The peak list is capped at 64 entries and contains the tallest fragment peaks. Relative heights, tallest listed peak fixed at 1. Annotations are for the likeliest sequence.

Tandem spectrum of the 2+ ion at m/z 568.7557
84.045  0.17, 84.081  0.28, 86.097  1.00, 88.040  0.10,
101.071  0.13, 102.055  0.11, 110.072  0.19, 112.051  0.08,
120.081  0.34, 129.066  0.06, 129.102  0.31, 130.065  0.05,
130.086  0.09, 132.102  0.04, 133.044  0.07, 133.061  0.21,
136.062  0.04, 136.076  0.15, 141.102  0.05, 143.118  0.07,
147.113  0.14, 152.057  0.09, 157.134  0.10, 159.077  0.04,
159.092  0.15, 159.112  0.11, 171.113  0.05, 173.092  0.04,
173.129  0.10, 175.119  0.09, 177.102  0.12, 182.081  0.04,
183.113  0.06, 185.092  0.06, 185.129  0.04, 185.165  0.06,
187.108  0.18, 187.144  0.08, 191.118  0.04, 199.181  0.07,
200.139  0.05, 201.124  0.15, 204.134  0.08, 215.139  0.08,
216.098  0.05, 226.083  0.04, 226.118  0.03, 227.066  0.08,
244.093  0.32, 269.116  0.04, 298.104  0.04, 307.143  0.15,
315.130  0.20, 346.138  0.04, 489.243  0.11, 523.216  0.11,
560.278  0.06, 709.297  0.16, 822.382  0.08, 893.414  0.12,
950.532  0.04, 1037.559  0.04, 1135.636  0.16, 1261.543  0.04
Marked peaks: 147.113 y1 +K | 307.143 y2 +C[Carbamidomethyl] | 523.216 y4 +SE | 709.297 y5 +W | 822.382 y6 +L | 893.414 y7 +A | 244.093 b2 +DQ | 315.130 b3 +A | 129.102 y1-H2O | 130.086 y1-NH3 | 226.083 b2-H2O | 227.066 b2-NH3 | 298.104 b3-NH3 | 88.040 a1 | 216.098 a2 | 84.045 E-H2O immonium | 84.081 K-NH3 immonium | 86.097 L/I immonium | 101.071 Q immonium | 102.055 E immonium | 133.044 C(cam) immonium | 159.092 W immonium
Putative peptide: DQALWSEC[Carbamidomethyl]K
P(correct): 99%
Lower-ranked matches: none
Modifications: carbamidomethylation on C8
Monoisotopic mass: 1135.4968 Da
Precursor error: +0.0 ppm
Intensity explained: 52%
Cleavages seen: 6 of 8
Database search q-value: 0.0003
From protein: Transmembrane 4 superfamily member 4 (Tm4sf4, Q3TMT3)
Location: 139-147
Taxon: Mus musculus

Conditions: Sample from Mus musculus. Recorded for this sample: strain: NOD; material: pancreatic islets. Digested with trypsin. The peptides were measured on timsTOF. The peak lists were processed by MaxQuant, which moves fragments of known charge to their 1+ m/z.